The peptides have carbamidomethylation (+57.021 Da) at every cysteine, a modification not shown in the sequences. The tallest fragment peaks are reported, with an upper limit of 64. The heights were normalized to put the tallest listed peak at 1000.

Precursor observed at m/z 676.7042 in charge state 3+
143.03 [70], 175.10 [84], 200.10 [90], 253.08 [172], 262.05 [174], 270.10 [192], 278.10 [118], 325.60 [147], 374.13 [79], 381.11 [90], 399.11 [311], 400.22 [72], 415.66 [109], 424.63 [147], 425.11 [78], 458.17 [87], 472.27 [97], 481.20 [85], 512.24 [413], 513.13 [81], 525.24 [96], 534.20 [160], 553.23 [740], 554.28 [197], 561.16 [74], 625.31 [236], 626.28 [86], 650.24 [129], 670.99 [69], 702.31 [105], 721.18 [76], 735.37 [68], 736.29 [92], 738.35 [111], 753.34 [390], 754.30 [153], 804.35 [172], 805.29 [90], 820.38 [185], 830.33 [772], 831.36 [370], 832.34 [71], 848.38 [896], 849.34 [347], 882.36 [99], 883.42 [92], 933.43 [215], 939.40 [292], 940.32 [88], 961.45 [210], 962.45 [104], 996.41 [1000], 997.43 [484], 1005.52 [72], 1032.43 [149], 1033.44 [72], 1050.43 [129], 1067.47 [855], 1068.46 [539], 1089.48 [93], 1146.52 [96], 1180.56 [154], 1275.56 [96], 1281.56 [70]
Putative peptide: LRPGEPPTIAGGEQLLHSR (confident)
Modified residues: none
Formula: C88H146N28O27
Monoisotopic mass: 2027.0912 Da
Explained intensity: 87%
Bond coverage: 15 of 18
Protein's organism: Trichodesmium erythraeum
Residues whose order the peaks leave open: L1-R2, P3-E5
Fragment ions: 175.10 y1; 200.10 y3(2+); 253.08 b2-NH3; 262.05 y2; 270.10 b2; 325.60 b6(2+); 374.13 b7(2+); 381.11 y3-H2O; 399.11 y3; 400.22 y3 isotope; 424.63 b8(2+); 472.27 b9-H2O(2+); 481.20 b9(2+); 512.24 y4; 513.13 y4 isotope; 525.24 a5 or y10-H2O(2+); 534.20 y10(2+); 553.23 b5; 554.28 b5 isotope; 625.31 y5; 626.28 y5 isotope; 650.24 b6; 670.99 precursor-H2O(3+); 702.31 b14(2+); 735.37 y6-H2O; 736.29 y6-NH3; 738.35 y14(2+); 753.34 y6; 754.30 y6 isotope; 820.38 a8; 830.33 b8-H2O; 848.38 b8; 849.34 b8 isotope; 882.36 y7; 939.40 y8; 940.32 y8 isotope; 961.45 b9; 962.45 b9 isotope; 996.41 y9; 997.43 y9 isotope; 1032.43 b10; 1033.44 b10 isotope; 1050.43 y10-NH3; 1067.47 y10; 1068.46 y10 isotope; 1089.48 b11; 1146.52 b12; 1180.56 y11; 1275.56 b13; 1281.56 y12

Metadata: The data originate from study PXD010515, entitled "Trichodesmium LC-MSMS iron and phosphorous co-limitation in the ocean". The sample was prepared from Trichodesmium erythraeum IMS101. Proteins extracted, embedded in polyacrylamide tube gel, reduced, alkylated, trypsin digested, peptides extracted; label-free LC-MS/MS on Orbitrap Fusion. Sample details: strain: IMS101. The protein sample was treated with trypsin for digestion. Spectra from Orbitrap Fusion. Fragment masses are of low resolution, good to about 0.5 m/z.